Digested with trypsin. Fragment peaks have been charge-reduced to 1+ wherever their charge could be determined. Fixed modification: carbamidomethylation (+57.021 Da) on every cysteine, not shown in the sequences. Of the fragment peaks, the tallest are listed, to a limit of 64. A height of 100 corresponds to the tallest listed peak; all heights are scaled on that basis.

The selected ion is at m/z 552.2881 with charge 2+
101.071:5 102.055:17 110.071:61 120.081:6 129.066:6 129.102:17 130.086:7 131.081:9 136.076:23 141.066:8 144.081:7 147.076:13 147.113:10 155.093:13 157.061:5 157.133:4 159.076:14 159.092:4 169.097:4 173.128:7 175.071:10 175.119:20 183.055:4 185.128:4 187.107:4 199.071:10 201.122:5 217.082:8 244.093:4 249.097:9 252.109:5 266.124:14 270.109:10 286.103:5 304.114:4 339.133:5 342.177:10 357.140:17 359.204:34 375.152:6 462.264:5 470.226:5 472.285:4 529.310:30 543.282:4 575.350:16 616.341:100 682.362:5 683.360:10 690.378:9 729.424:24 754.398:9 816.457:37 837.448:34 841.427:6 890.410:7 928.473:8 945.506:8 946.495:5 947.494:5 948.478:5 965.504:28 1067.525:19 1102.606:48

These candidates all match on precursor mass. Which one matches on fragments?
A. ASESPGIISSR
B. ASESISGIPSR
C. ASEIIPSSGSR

(B)
Per candidate, the matched b and y ions number 8 for A, 10 for B and 4 for C.

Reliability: near certain
Annotated peaks:
imm(E): 102.055
a2+: 131.081
b2-H2O+: 141.066
b2+: 159.076
SI-CO internal: 173.128
y1+: 175.119
SE-H2O internal: 199.071
SI internal: 201.122
SE internal: 217.082
b3-H2O+: 270.109
SES-H2O internal: 286.103
SES internal: 304.114
y3-NH3+: 342.177
b4-H2O+: 357.140
y3+: 359.204
b4+: 375.152
b5-H2O+: 470.226
y4+: 472.285
y5+: 529.310
parent-H2O++: 543.282
y6+: 616.341
y7+: 729.424
y8+: 816.457
y9-NH3+: 928.473
y9+: 945.506